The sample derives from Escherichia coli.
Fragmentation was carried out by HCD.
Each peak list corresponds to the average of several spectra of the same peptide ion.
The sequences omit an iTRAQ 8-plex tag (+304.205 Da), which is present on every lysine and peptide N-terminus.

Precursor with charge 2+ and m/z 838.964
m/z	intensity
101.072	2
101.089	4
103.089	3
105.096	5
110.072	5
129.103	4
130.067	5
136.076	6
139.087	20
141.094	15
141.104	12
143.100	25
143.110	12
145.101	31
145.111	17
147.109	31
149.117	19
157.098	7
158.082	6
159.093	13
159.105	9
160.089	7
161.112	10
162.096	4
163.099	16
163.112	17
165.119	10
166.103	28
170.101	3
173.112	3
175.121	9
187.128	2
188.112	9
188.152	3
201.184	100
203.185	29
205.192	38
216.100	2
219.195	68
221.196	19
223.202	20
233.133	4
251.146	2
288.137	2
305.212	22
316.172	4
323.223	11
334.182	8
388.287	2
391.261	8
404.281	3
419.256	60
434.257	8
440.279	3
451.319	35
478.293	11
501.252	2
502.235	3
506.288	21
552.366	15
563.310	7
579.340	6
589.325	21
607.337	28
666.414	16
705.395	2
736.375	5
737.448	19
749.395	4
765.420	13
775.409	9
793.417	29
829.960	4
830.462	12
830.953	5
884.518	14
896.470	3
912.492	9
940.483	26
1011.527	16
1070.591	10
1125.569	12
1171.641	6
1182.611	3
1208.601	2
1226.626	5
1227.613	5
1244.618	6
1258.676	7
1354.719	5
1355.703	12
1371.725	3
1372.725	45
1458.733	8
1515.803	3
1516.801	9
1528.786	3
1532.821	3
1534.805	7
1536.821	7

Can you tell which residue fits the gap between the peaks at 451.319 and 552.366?
A difference of 101.047 is observed; it matches threonine (T), residue mass 101.048.

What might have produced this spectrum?
1) NSTWFANTK (very strong, 99%)

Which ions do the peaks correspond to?
imm. W = 159.093 | intact tag = 305.212 | a1 = 391.261 | b1 = 419.256 | y1 = 451.319 | a2 = 478.293 | b2 = 506.288 | y2 = 552.366 | a3 = 579.340 | b3-H2O = 589.325 | b3 = 607.337 | y3 = 666.414 | y4 = 737.448 | a4 = 765.420 | b4-H2O = 775.409 | b4 = 793.417 | precursor-H2O++ = 829.960 | precursor-NH3++ = 830.462 | precursor-NH3++ iso1 = 830.953 | y5 = 884.518 | a5 = 912.492 | b5 = 940.483 | b6 = 1011.527 | y6 = 1070.591 | b7 = 1125.569 | y7 = 1171.641 | b8-H2O = 1208.601 | b8 = 1226.626 | b8 iso1 = 1227.613 | y8 = 1258.676

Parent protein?
Small ribosomal subunit protein uS3 (rpsC, P0A7V3), residues 19 to 27.

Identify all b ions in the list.
b1, b2, b3, b4, b5, b6, b7 and b8.

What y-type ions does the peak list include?
y1, y2, y3, y4, y5, y6, y7 and y8.

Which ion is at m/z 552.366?
m/z 552.366: y2, the last 2 residues (TK), charge 1+.